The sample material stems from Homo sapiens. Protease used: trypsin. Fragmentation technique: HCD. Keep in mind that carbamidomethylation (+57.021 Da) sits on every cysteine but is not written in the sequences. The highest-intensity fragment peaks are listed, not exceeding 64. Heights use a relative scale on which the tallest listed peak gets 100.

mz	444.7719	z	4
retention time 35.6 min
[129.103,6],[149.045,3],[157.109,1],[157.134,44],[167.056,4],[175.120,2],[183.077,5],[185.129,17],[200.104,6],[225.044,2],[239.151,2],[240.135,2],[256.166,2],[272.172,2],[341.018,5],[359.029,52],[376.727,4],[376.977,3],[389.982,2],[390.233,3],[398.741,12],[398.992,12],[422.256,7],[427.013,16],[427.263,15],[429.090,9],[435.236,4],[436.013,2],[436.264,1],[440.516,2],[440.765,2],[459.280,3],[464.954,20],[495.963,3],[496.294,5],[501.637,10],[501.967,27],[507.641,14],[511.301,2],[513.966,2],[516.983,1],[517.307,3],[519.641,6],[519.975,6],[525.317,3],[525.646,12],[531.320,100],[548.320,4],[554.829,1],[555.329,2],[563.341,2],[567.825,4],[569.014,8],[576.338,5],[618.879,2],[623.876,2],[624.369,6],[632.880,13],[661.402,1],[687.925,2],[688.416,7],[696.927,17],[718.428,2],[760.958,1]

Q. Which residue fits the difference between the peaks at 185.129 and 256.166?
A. A residue mass of 71.037, that of alanine (A), matches the observed gap of 71.037.

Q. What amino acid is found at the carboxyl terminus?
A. Arginine [R].

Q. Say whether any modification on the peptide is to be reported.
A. No.

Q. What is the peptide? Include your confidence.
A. ALAQKLTIRLSSRYR [99%]

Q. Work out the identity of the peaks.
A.
- y1-H2O, 157.109
- a2, 157.134
- y1, 175.120
- b2, 185.129
- int AQ, 200.104
- b3, 256.166
- y13 4+, 398.741
- y13 4+ M+1, 398.992
- y10 3+, 422.256
- y14 4+, 427.013
- y14 4+ M+1, 427.263
- p-NH3 4+, 440.516
- p-NH3 4+ M+1, 440.765
- y11 3+, 464.954
- y12 3+, 507.641
- y13 3+, 531.320
- y9-NH3 2+, 567.825
- y14 3+, 569.014
- y9 2+, 576.338
- y10-H2O 2+, 623.876
- y10-NH3 2+, 624.369
- y10 2+, 632.880
- y11-H2O 2+, 687.925
- y11-NH3 2+, 688.416
- y11 2+, 696.927
- y12 2+, 760.958